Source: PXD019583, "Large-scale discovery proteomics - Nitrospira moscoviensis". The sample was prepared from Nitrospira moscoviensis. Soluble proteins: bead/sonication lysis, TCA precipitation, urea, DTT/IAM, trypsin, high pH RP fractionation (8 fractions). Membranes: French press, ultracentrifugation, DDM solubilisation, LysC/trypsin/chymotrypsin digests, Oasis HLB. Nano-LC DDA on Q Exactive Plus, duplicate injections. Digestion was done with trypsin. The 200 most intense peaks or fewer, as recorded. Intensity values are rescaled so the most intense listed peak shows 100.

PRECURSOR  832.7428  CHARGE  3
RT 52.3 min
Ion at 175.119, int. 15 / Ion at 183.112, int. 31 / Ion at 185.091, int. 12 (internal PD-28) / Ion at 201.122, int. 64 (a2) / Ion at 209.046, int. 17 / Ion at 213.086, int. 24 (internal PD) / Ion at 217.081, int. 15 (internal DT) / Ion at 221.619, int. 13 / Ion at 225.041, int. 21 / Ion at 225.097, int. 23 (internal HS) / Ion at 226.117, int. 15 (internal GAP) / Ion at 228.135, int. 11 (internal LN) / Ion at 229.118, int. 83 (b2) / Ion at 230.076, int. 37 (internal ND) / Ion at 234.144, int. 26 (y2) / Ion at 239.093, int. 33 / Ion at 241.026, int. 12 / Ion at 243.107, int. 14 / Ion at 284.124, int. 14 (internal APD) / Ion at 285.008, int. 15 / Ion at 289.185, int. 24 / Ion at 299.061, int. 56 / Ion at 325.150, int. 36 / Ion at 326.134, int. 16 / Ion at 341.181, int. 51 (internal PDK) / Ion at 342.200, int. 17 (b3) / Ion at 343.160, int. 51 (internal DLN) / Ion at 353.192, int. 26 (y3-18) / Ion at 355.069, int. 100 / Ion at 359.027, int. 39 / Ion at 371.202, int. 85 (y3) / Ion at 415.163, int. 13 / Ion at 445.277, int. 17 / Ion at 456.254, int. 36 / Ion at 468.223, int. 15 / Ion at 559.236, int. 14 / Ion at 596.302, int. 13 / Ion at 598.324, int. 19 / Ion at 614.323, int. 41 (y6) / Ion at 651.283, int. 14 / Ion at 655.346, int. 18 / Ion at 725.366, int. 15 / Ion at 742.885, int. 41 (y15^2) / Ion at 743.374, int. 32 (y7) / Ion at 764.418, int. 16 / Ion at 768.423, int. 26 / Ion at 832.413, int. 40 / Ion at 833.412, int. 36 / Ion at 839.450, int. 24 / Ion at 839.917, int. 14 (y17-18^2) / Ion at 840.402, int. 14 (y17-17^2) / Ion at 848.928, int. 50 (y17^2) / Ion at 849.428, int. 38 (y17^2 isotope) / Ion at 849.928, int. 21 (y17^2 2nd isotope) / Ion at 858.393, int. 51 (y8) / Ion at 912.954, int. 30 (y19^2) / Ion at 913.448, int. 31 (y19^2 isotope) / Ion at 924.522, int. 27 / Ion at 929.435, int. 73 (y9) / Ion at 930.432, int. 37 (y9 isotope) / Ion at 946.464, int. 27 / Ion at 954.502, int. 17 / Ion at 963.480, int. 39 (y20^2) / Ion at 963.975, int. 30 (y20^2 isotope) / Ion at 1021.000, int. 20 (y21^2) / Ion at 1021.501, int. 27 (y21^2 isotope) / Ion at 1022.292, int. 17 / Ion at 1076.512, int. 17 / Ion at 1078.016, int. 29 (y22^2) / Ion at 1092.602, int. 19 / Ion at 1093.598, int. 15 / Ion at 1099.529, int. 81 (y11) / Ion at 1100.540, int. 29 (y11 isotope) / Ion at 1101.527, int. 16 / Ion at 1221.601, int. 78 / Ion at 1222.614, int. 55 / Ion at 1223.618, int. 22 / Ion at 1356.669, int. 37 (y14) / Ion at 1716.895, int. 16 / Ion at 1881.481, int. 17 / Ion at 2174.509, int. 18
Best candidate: IDLNDTGAPDKGSLGLADESGVHSK (confidence 99%)
Modifications: none
Theoretical neutral mass: 2495.2140 Da
Mass error: -3.0 ppm
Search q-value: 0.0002
Source protein: Uncharacterized protein (NITMOv2_1109, A0A0K2G9C6)
Taxon: Nitrospira moscoviensis